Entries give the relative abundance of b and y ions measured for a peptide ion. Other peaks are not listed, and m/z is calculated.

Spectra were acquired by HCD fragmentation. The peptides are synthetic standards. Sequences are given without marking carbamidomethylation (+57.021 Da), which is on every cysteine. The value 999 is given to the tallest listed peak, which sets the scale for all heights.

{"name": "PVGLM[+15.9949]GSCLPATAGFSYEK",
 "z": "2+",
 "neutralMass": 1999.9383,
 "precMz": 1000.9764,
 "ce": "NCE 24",
 "ions": [[1070.515, 999, "y10"], [931.438, 374, "b9"], [1487.683, 297, "y14"], [730.341, 235, "y6"], [902.916, 223, "y17(2+)"], [1183.599, 184, "y11"], [526.251, 179, "y4"], [514.269, 171, "b5"], [367.234, 167, "b4"], [801.378, 156, "y7"], [1634.719, 155, "y15"], [902.425, 149, "y8"], [1343.630, 146, "y12"], [818.354, 134, "b8"], [254.150, 122, "b3"], [952.450, 111, "y18(2+)"], [439.219, 99, "y3"], [1430.662, 87, "y13"], [1271.612, 77, "b13"], [973.463, 70, "y9"], [658.323, 69, "b7"], [147.113, 68, "y1"], [1475.702, 66, "b15"], [1099.527, 66, "b11"], [817.863, 64, "y15(2+)"], [874.405, 64, "y16(2+)"], [276.155, 60, "y2"], [197.128, 60, "b2"], [571.291, 46, "b6"], [1200.575, 44, "b12"], [673.319, 39, "y5"], [1804.824, 27, "y17"], [1328.634, 24, "b14"]]}

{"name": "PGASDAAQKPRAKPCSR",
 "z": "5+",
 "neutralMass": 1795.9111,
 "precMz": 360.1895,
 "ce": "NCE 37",
 "ions": [[486.264, 999, "y8(2+)"], [519.234, 726, "y4"], [550.311, 560, "y9(2+)"], [155.081, 500, "b2"], [428.178, 427, "b5"], [226.119, 382, "b3"], [175.119, 351, "y1"], [313.151, 272, "b4"], [649.859, 260, "y11(2+)"], [614.341, 253, "y10(2+)"], [422.182, 240, "y3"], [260.121, 211, "y4(2+)"], [262.151, 166, "y2"], [718.366, 145, "y6"]]}

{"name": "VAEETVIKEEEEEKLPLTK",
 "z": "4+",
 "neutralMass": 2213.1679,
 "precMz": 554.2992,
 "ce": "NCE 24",
 "ions": [[705.707, 999, "y18(3+)"], [682.028, 812, "y17(3+)"], [171.113, 167, "b2"], [639.014, 77, "y16(3+)"], [596.000, 36, "y15(3+)"], [793.438, 32, "y13(2+)"], [893.496, 27, "y15(2+)"], [736.896, 25, "y12(2+)"], [414.763, 23, "y7(2+)"], [958.017, 18, "y16(2+)"], [672.848, 17, "y11(2+)"], [458.297, 17, "y4"], [842.972, 13, "y14(2+)"], [571.381, 12, "y5"], [479.284, 10, "y8(2+)"], [147.113, 10, "y1"], [543.806, 9, "y9(2+)"], [300.155, 9, "b3"], [629.314, 9, "b6"], [248.160, 8, "y2"], [529.294, 8, "y13(3+)"], [699.476, 7, "y6"], [530.246, 7, "b5"], [350.242, 6, "y6(2+)"], [608.327, 6, "y10(2+)"], [491.600, 4, "y12(3+)"], [562.317, 4, "y14(3+)"], [693.835, 4, "b12(2+)"], [828.519, 3, "y7"], [758.357, 3, "b13(2+)"], [429.198, 2, "b4"], [690.028, 2, "b18(3+)"], [500.271, 2, "b9(2+)"], [742.398, 2, "b7"], [564.793, 2, "b10(2+)"], [586.300, 2, "b15(3+)"], [957.562, 2, "y8"], [1128.578, 2, "b10"], [229.652, 1, "y4(2+)"], [286.194, 1, "y5(2+)"], [1086.604, 1, "y9"], [361.245, 1, "y3"]]}

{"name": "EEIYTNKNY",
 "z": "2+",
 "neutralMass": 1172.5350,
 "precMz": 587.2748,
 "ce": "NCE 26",
 "ions": [[802.373, 999, "y6"], [259.092, 880, "b2"], [639.310, 717, "y5"], [915.457, 444, "y7"], [372.177, 248, "b3"], [538.262, 248, "y4"], [182.081, 245, "y1"], [458.232, 146, "y7(2+)"], [424.219, 129, "y3"], [992.468, 112, "b8"], [296.124, 96, "y2"], [401.690, 83, "y6(2+)"], [878.425, 42, "b7"], [535.240, 32, "b4"], [496.738, 21, "b8(2+)"], [750.330, 20, "b6"], [1044.500, 19, "y8"], [636.288, 19, "b5"]]}

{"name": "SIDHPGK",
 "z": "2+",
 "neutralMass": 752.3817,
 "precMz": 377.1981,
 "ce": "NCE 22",
 "ions": [[553.273, 999, "y5"], [301.187, 353, "y3"], [201.123, 245, "b2"], [438.246, 124, "y4"], [453.209, 106, "b4"], [333.682, 103, "y6(2+)"], [277.140, 51, "y5(2+)"], [316.150, 48, "b3"], [666.357, 38, "y6"], [607.283, 26, "b6"], [147.113, 25, "y1"], [204.134, 21, "y2"], [550.262, 5, "b5"], [219.627, 3, "y4(2+)"]]}

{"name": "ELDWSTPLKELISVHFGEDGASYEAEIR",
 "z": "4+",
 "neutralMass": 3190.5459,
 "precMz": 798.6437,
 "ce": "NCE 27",
 "ions": [[617.325, 999, "y5"], [488.283, 924, "y4"], [780.389, 408, "y6"], [867.421, 287, "y7"], [390.698, 280, "y6(2+)"], [288.203, 247, "y2"], [417.246, 213, "y3"], [434.214, 164, "y7(2+)"], [175.119, 161, "y1"], [243.134, 151, "b2"], [498.243, 111, "y9(2+)"], [940.445, 89, "y17(2+)"], [358.161, 84, "b3"], [1199.594, 74, "b10"], [790.852, 73, "y14(2+)"], [1127.555, 65, "b20(2+)"], [600.301, 52, "b10(2+)"], [883.445, 46, "y24(3+)"], [1206.589, 43, "b22(2+)"], [942.457, 39, "b8"], [983.814, 36, "y26(3+)"], [854.434, 36, "y23(3+)"], [995.479, 36, "y9"], [820.752, 35, "y22(3+)"], [945.471, 30, "y25(3+)"], [544.240, 28, "b4"], [1041.531, 27, "b18(2+)"], [656.843, 26, "b11(2+)"], [938.458, 26, "y8"], [948.499, 25, "b16(2+)"], [1443.639, 22, "y13"], [1099.044, 21, "b19(2+)"], [244.645, 20, "y4(2+)"], [977.009, 19, "b17(2+)"], [756.901, 19, "b13(2+)"], [874.965, 19, "b15(2+)"], [469.733, 19, "y8(2+)"], [713.385, 19, "b12(2+)"], [722.323, 18, "y13(2+)"], [309.166, 17, "y5(2+)"], [829.373, 17, "b7"], [788.401, 17, "y21(3+)"], [732.320, 12, "b6"]]}

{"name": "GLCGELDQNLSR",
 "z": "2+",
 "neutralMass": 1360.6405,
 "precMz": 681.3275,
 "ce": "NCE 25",
 "ions": [[596.275, 999, "y10(2+)"], [1031.512, 456, "y9"], [732.363, 412, "y6"], [845.448, 369, "y7"], [331.143, 279, "b3"], [262.151, 205, "y2"], [617.337, 179, "y5"], [489.278, 122, "y4"], [1191.542, 120, "y10"], [974.490, 109, "y8"], [517.208, 108, "b5"], [171.113, 84, "b2"], [375.235, 74, "y3"], [630.292, 74, "b6"], [175.119, 57, "y1"], [388.165, 35, "b4"], [652.817, 31, "y11(2+)"], [745.319, 25, "b7"], [1100.504, 21, "b10"], [873.377, 14, "b8"], [987.420, 10, "b9"], [1187.536, 5, "b11"], [423.227, 5, "y7(2+)"], [487.749, 4, "y8(2+)"], [516.259, 4, "y9(2+)"], [366.685, 1, "y6(2+)"]]}

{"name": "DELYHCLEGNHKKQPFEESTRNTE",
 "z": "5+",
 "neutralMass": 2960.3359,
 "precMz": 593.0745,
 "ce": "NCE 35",
 "ions": [[245.077, 999, "b2"], [148.060, 899, "y1"], [707.332, 703, "y6"], [836.374, 517, "y7"], [965.417, 417, "y8"], [620.300, 318, "y5"], [519.252, 170, "y4"], [249.108, 162, "y2"], [605.273, 119, "y10(2+)"], [768.694, 109, "y19(3+)"], [814.380, 107, "y20(3+)"], [617.293, 96, "b15(3+)"], [797.397, 92, "y13(2+)"], [709.330, 82, "b17(3+)"], [584.942, 72, "b14(3+)"], [1112.485, 66, "y9"], [715.350, 65, "y18(3+)"], [358.161, 63, "b3"], [1209.538, 62, "y10"], [634.642, 57, "y16(3+)"], [815.038, 56, "b20(3+)"], [489.235, 39, "y12(3+)"], [577.620, 39, "y14(3+)"], [951.459, 37, "y16(2+)"], [1015.980, 36, "y17(2+)"], [1152.537, 26, "y19(2+)"]]}

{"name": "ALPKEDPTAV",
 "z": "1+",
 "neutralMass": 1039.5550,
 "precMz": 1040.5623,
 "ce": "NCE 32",
 "ions": [[856.441, 999, "y8"], [654.346, 528, "b6"], [387.224, 234, "y4"], [539.319, 209, "b5"], [923.483, 132, "b9"], [759.388, 60, "y7"], [502.251, 54, "y5"], [852.446, 53, "b8"], [969.525, 42, "y9"], [751.398, 30, "b7"]]}

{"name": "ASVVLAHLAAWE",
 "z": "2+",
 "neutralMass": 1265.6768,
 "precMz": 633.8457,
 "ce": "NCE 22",
 "ions": [[933.552, 999, "b10"], [334.140, 611, "y2"], [862.515, 415, "b9"], [148.060, 361, "y1"], [560.319, 211, "b11(2+)"], [1119.631, 204, "b11"], [405.177, 200, "y3"], [910.478, 199, "y8"], [1009.547, 156, "y9"], [797.394, 140, "y7"], [357.213, 129, "b4"], [791.477, 76, "b8"], [467.279, 66, "b10(2+)"], [258.145, 57, "b3"], [470.297, 51, "b5"], [726.357, 43, "y6"], [554.811, 39, "y10(2+)"], [431.761, 38, "b9(2+)"], [678.393, 34, "b7"], [159.076, 32, "b2"], [1108.615, 28, "y10"], [476.214, 23, "y4"], [541.334, 19, "b6"], [589.298, 18, "y5"], [505.277, 16, "y9(2+)"], [598.327, 9, "y11(2+)"], [396.242, 5, "b8(2+)"]]}

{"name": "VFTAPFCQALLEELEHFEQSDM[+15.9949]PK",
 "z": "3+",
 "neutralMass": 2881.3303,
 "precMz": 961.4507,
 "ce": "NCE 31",
 "ions": [[1232.562, 999, "y20(2+)"], [247.144, 839, "b2"], [348.192, 677, "b3"], [244.166, 285, "y2"], [1110.501, 241, "y18(2+)"], [1268.080, 195, "y21(2+)"], [391.201, 173, "y3"], [966.456, 165, "y16(2+)"], [997.430, 162, "y8"], [1030.486, 161, "y17(2+)"], [1318.604, 152, "y22(2+)"], [1134.488, 148, "y9"], [874.396, 147, "y14(2+)"], [1184.035, 119, "y19(2+)"], [567.748, 110, "y9(2+)"], [850.361, 102, "y7"], [1263.531, 90, "y10"], [1634.700, 87, "y13"], [1376.615, 82, "y11"], [930.938, 81, "y15(2+)"], [593.260, 80, "y5"], [721.319, 79, "y6"], [419.229, 79, "b4"], [506.228, 71, "y4"], [147.113, 68, "y1"], [1505.658, 68, "y12"], [1022.476, 68, "b9"], [1747.784, 66, "y14"], [817.854, 49, "y13(2+)"], [688.811, 48, "y11(2+)"]]}